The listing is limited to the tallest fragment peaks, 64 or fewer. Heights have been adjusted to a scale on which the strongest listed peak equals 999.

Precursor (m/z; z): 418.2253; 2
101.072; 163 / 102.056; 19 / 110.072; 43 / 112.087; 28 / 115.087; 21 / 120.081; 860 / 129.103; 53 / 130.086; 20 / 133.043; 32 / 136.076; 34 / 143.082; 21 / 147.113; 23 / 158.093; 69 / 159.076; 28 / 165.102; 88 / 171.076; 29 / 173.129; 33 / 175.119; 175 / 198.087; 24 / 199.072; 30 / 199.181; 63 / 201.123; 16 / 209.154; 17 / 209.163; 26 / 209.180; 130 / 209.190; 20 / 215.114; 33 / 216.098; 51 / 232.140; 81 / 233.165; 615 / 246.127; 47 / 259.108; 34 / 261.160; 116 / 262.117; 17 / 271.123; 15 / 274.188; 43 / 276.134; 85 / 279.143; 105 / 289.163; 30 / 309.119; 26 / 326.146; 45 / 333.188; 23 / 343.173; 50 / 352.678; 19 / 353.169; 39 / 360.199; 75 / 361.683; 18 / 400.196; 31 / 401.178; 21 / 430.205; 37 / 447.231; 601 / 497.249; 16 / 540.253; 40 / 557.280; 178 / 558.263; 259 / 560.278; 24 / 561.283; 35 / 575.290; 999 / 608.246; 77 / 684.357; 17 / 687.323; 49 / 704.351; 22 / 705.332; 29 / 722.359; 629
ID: IFQSQGR (prob. 0.99)
Formula: C36H58N12O11; Calculated monoisotopic mass: 834.4348 Da; Precursor error: +1.5 ppm; Intensity explained: 80%; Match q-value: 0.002; Observed mass: 834.436 Da; Stretches of unproven order: none
Explained peaks:
101.072; 163 <immonium Q> / 102.056; 19 <?> / 110.072; 43 <?> / 112.087; 28 <immonium R-NH3> / 115.087; 21 <?> / 120.081; 860 <immonium F> / 129.103; 53 <?> / 130.086; 20 <?> / 133.043; 32 <?> / 136.076; 34 <?> / 143.082; 21 <?> / 147.113; 23 <?> / 158.093; 69 <y1-NH3+> / 159.076; 28 <?> / 165.102; 88 <?> / 171.076; 29 <?> / 173.129; 33 <?> / 175.119; 175 <y1+> / 198.087; 24 <QS-H2O internal> / 199.072; 30 <?> / 199.181; 63 <?> / 201.123; 16 <?> / 209.154; 17 <?> / 209.163; 26 <?> / 209.180; 130 <?> / 209.190; 20 <?> / 215.114; 33 <y2-NH3+> / 216.098; 51 <QS internal> / 232.140; 81 <y2+> / 233.165; 615 <a2+> / 246.127; 47 <?> / 259.108; 34 <?> / 261.160; 116 <b2+> / 262.117; 17 <?> / 271.123; 15 <?> / 274.188; 43 <?> / 276.134; 85 <FQ internal> / 279.143; 105 <y5-H2O++> / 289.163; 30 <?> / 309.119; 26 <?> / 326.146; 45 <?> / 333.188; 23 <?> / 343.173; 50 <y3-NH3+> / 352.678; 19 <y6-H2O++> / 353.169; 39 <y6-NH3++> / 360.199; 75 <y3+> / 361.683; 18 <y6++> / 400.196; 31 <?> / 401.178; 21 <QSQG internal> / 430.205; 37 <y4-NH3+> / 447.231; 601 <y4+> / 497.249; 16 <?> / 540.253; 40 <?> / 557.280; 178 <y5-H2O+> / 558.263; 259 <y5-NH3+> / 560.278; 24 <?> / 561.283; 35 <?> / 575.290; 999 <y5+> / 608.246; 77 <?> / 684.357; 17 <?> / 687.323; 49 <?> / 704.351; 22 <y6-H2O+> / 705.332; 29 <y6-NH3+> / 722.359; 629 <y6+>

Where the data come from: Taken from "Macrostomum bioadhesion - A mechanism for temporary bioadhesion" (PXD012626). The sample was obtained from Macrostomum lignano. Recorded for this sample: strain: DV1; material: tail tissue; extract: deglycosylated. The proteins had been digested by trypsin. Setup: Q Exactive, HCD.